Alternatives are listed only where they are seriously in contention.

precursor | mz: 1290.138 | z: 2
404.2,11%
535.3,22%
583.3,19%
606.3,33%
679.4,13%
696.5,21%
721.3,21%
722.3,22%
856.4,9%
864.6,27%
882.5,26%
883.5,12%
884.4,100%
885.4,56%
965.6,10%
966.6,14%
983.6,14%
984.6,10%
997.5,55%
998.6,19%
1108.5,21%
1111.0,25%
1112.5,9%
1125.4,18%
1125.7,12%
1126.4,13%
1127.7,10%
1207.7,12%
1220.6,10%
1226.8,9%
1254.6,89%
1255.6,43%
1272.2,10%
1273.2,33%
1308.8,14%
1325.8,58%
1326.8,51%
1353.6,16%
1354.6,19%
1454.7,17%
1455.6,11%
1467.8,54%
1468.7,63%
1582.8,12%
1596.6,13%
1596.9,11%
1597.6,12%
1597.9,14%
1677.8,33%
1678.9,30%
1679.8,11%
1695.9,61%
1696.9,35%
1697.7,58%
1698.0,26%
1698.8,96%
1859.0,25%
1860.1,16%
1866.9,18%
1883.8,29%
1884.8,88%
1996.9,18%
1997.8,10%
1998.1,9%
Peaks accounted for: 404.2 y3 +QEK; 535.3 y4 +M; 606.3 y5 +A; 721.3 y6 +D; 884.4 y7 +Y; 997.5 y8 +I; 1125.4 y9 +Q; 1254.6 y10 +E; 1353.6 y11 +V; 1467.8 y12 +N; 1596.6 y13 +E; 1697.7 y14 +T; 1883.8 y15 +W; 1996.9 y16 +L; 583.3 b5; 696.5 b6 +L; 882.5 b7 +W; 983.6 b8 +T; 1112.5 b9 +E; 1226.8 b10 +N; 1325.8 b11 +V; 1454.7 b12 +E; 1582.8 b13 +Q; 1695.9 b14 +I; 1859.0 b15 +Y; 1108.5 y9-NH3; 679.4 b6-NH3; 864.6 b7-H2O; 965.6 b8-H2O; 966.6 b8-NH3; 1677.8 b14-H2O; 883.5 b7 iso1; 885.4 y7 iso1; 984.6 b8 iso1; 998.6 y8 iso1; 1255.6 y10 iso1; 1326.8 b11 iso1; 1455.6 b12 iso1; 1678.9 b14-H2O iso1; 1696.9 b14 iso1; 1860.1 b15 iso1; 1997.8 y16 iso1
Best candidate: EIVQLLWTENVEQIYDAMQEK
Estimated probability: 0.99
Formula: C115H179N27O38S; Intensity explained: 69%; Backbone bonds with an ion: 14 of 20; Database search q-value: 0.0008; Precursor neutral mass: 2578.261 Da

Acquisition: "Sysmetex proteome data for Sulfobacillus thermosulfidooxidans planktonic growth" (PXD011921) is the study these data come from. Cleavage enzyme: trypsin. MS/MS acquired on LTQ Orbitrap Elite. Low-resolution MS/MS; allow 0.5 m/z on fragment masses.